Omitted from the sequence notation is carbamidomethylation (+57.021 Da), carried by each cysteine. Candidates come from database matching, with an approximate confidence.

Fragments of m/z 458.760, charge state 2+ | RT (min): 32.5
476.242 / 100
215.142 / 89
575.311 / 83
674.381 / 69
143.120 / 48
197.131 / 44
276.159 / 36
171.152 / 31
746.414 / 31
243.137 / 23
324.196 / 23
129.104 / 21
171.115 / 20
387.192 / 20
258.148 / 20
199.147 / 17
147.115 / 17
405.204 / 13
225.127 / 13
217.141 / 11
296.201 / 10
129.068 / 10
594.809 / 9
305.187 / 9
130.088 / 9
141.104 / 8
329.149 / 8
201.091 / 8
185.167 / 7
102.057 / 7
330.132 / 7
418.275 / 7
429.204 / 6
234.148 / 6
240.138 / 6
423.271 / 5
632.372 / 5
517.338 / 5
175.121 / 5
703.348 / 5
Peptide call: EIVVAEEK
Estimated confidence: confident, 99%
Modifications: none; Monoisotopic mass: 915.4913 Da; Backbone bonds with an ion: 6 of 7; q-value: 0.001; Neutral mass: 915.505 Da; Order not fixed by the main ion series: E1-I2
Peak annotations: y4 476.242, a2 215.142, y5 575.311, y6 674.381, y2 276.159, int(VV-28) 171.152, b2 243.137, b3-18 324.196, y1-18 129.104, y3-18 387.192, y2-18 258.148, int(VV) 199.147, y1 147.115, y3 405.204, b2-18 225.127, y1-17 130.088, int(AE) 201.091, a1 102.057, int(AEE) 330.132, int(VAEE) 429.204, b4-18 423.271
Another precursor seems to contribute: AVNDVIASK (2+), giving b2 171.115, y2 234.148, y3 305.187, y5 517.338, y6 632.372, y7 746.414

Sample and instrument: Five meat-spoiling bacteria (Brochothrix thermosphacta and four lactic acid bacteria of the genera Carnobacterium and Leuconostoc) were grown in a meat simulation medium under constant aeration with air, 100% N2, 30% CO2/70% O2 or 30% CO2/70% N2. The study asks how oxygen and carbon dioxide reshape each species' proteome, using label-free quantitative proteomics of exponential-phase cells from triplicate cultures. The digest was prepared with trypsin. MS/MS on Q Exactive HF-X, fragmentation by HCD.